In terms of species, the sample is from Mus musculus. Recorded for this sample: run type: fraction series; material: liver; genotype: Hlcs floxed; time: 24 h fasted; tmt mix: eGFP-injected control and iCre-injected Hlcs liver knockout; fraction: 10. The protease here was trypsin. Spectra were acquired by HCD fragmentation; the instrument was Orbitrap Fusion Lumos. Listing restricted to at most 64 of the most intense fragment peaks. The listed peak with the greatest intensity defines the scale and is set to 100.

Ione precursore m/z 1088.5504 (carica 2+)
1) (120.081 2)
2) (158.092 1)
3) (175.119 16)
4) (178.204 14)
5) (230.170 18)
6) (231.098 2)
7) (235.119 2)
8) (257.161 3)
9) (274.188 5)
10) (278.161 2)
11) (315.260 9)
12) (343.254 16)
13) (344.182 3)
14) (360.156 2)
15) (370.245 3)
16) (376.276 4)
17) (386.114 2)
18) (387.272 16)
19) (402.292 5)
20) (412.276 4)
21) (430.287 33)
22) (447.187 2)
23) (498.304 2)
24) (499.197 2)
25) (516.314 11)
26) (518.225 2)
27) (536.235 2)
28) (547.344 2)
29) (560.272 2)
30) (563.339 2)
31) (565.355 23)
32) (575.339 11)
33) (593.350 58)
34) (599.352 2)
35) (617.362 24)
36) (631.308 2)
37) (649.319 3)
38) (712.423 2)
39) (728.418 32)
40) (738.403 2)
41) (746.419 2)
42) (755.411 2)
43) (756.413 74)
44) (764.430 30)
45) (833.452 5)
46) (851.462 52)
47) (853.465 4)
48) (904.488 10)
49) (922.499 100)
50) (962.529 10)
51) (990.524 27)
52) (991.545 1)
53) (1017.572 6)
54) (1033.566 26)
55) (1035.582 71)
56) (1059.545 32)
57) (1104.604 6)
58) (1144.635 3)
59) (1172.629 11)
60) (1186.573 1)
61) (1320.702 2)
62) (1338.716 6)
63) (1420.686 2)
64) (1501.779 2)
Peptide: [+229.1629]-LSYYPHC[+47.9847]LASFTELVR, fairly high, 90%
Modified residues: a TMT 6/10/11-plex tag on the N-terminus and trioxidation on C7; Precursor mass error: -0.5 ppm; Intensity explained: 84%; Cleavages seen: 15 of 15; Protein: Glycine N-methyltransferase (Gnmt, Q9QXF8); Taxon: Mus musculus; Precursor neutral mass: 2175.086 Da
Interpreted peaks: 120.081 is imm(F), 158.092 is y_1-NH3, 175.119 is y_1, 230.170 is tag ion, 231.098 is internal TE, 235.119 is internal PH, 257.161 is y_2-NH3, 274.188 is y_2, 315.260 is a_1, 343.254 is b_1, 344.182 is internal TEL, 370.245 is y_3-NH3, 386.114 is internal PHC[+47.9847], 387.272 is y_3, 402.292 is a_2, 412.276 is b_2-H2O, 430.287 is b_2, 498.304 is y_4-H2O, 499.197 is internal PHC[+47.9847]L, 516.314 is y_4, 565.355 is a_3, 575.339 is b_3-H2O, 593.350 is b_3, 599.352 is y_5-H2O, 617.362 is y_5, 728.418 is a_4, 738.403 is b_4-H2O, 746.419 is y_6-H2O, 756.413 is b_4, 764.430 is y_6, 833.452 is y_7-H2O, 851.462 is y_7, 853.465 is b_5, 904.488 is y_8-H2O, 922.499 is y_8, 962.529 is a_6, 990.524 is b_6, 1017.572 is y_9-H2O, 1035.582 is y_9, 1186.573 is y_10, 1420.686 is y_12